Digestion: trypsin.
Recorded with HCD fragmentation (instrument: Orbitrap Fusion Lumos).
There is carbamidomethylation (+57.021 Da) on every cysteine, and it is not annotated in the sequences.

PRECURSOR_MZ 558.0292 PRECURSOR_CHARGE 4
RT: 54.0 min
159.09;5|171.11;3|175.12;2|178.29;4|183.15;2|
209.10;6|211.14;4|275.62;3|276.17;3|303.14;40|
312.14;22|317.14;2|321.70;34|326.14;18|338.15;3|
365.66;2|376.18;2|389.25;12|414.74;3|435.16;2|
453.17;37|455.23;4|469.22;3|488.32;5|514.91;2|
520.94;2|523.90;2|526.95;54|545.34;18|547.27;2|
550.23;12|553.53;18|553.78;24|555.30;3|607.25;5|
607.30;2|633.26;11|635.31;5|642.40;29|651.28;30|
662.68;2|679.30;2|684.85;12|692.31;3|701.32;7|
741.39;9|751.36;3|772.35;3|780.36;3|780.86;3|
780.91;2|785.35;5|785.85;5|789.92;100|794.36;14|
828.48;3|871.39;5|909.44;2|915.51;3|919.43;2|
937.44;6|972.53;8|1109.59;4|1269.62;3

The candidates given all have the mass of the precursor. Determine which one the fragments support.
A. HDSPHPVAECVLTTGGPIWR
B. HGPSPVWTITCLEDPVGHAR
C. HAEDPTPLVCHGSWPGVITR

C fits best. Totals of matched b and y ions: 1 for A, 1 for B and 29 for C.

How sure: 0.99
Peak identities:
mz,ion
175.12,y1
276.17,y2
389.25,y3
488.32,y4
545.34,y5
642.40,y6
321.70,y6 2+
828.48,y7
414.74,y7 2+
915.51,y8
972.53,y9
1109.59,y10
555.30,y10 2+
1269.62,y11
635.31,y11 2+
684.85,y12 2+
741.39,y13 2+
789.92,y14 2+
526.95,y14 3+
209.10,b2
338.15,b3
453.17,b4
550.23,b5
275.62,b5 2+
651.28,b6
326.14,b6 2+
701.32,b13 2+
794.36,b14 2+
871.39,b16 2+
780.91,y14-H2O 2+
435.16,b4-H2O
633.26,b6-H2O
317.14,b6-H2O 2+
365.66,b7-H2O 2+
692.31,b13-H2O 2+
785.35,b14-H2O 2+
553.53,parent-H2O 4+
553.78,parent-NH3 4+
183.15,PL-CO internal
211.14,PL internal
607.30,PLVCH internal
159.09,imm(W)
785.85,b14-H2O 2+ iso1